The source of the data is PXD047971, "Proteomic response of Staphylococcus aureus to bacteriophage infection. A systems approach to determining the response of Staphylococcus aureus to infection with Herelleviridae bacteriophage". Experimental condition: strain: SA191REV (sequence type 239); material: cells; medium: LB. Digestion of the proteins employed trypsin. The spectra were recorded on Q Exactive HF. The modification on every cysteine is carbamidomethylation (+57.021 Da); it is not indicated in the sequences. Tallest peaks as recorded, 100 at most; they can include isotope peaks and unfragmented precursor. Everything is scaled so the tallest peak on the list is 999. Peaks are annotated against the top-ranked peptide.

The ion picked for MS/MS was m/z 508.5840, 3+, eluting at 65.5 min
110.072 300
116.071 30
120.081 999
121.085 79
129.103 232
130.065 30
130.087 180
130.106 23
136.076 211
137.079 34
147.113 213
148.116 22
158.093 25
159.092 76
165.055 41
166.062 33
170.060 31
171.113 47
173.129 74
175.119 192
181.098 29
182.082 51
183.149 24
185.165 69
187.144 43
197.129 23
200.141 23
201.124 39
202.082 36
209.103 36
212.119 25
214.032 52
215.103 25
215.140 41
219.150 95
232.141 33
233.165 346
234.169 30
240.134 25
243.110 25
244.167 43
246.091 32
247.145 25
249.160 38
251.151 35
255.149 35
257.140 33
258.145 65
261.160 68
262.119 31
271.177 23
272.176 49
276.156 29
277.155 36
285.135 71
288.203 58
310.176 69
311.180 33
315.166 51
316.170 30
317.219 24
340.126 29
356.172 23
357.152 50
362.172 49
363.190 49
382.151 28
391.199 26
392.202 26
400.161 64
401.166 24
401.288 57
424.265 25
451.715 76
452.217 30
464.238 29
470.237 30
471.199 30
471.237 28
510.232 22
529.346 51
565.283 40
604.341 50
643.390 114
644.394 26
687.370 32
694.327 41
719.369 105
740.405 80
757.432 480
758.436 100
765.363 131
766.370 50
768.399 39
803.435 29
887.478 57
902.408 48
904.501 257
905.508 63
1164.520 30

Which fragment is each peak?
147.113 is y1 +K, 276.156 is y2 +E, 363.190 is y3 +S, 464.238 is y4 +T, 565.283 is y5 +T, 694.327 is y6 +E, 765.363 is y7 +A, 451.715 is y8(2+) +H, 1164.520 is y10 +DF, 261.160 is b2 +IF, 129.103 is y1-H2O, 130.087 is y1-NH3, 258.145 is y2-H2O, 233.165 is a2, 356.172 is internal-FHA, 362.172 is internal-FVD, 400.161 is internal-DFH, 471.199 is internal-DFHA, 110.072 is imm(H), 120.081 is imm(F), 121.085 is imm(F) isotope, 130.106 is y1-H2O isotope, 148.116 is y1 isotope, 234.169 is a2 isotope, 401.166 is internal-DFH isotope, 452.217 is y8(2+) isotope, 766.370 is y7 isotope

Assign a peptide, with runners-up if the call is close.
#1 IFVDFHAETTSEK [confident, 99%]

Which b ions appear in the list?
b2.